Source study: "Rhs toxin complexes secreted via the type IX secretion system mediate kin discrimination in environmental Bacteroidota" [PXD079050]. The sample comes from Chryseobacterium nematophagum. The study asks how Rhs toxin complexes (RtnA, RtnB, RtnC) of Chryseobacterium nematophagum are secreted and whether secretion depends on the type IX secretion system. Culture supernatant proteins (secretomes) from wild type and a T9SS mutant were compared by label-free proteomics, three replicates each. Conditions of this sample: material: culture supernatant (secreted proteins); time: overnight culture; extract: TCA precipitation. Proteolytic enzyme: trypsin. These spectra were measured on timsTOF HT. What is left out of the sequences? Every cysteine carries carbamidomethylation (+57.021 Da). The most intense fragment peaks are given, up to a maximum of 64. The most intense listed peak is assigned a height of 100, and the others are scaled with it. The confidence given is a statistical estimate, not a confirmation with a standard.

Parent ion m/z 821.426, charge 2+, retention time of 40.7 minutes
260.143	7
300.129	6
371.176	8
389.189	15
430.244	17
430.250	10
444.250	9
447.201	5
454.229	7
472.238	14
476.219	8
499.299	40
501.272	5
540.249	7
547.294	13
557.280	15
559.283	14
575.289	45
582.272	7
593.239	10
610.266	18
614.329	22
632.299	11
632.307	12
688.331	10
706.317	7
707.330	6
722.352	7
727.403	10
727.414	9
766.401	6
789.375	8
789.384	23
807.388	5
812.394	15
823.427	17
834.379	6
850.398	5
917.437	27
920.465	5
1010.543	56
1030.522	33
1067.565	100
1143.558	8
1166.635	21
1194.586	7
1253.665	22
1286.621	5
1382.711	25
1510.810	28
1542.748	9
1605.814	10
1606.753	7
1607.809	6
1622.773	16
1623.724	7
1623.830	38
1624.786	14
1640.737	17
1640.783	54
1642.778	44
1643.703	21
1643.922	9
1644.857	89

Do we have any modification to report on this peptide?
None.

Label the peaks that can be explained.
b2 at 260.143; b3-H2O at 371.176; b3 at 389.189; KESV internal at 444.250; b4 at 476.219; y4 at 499.299; a5 at 547.294; b5-H2O at 557.280; b5 at 575.289; y5 at 614.329; b6 at 632.307; y6 at 727.414; y8 at 1010.543; y9 at 1067.565; b10 at 1143.558; y10 at 1166.635; y11 at 1253.665; y12 at 1382.711; y13 at 1510.810

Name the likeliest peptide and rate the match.
* MKESVGPWLDNPIR (confidence 0.99)
Probable co-eluting peptide: FGNQYLQTEEPWK (2+, m/z 820.40): y3 at 430.244; b4 at 447.201; b5 at 610.266; y5 at 688.331; y6 at 789.384; y7 at 917.437; y8 at 1030.522